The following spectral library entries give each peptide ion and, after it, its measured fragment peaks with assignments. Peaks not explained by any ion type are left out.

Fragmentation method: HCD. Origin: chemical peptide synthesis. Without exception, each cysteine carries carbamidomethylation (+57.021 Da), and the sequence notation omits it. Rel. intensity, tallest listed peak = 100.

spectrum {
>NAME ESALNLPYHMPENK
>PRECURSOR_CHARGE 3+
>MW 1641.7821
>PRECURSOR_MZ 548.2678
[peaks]
102.055, int 9 <a1>
129.102, int 28 <y1-H2O>
136.075, int 8 <immonium Y>
189.086, int 8 <a2>
199.071, int 12 <b2-H2O>
261.155, int 9 <y2>
383.191, int 13 <b4-H2O>
487.251, int 14 <y4>
497.235, int 12 <b5-H2O>
508.237, int 68 <y8++>
564.779, int 62 <y9++>
610.319, int 11 <b6-H2O>
613.288, int 13 <y10-NH3++>
621.800, int 100 <y10++>
678.343, int 33 <y11++>
713.862, int 25 <y12++>
757.378, int 10 <y13++>
1015.467, int 22 <y8>
}
Confidence: confident, 99%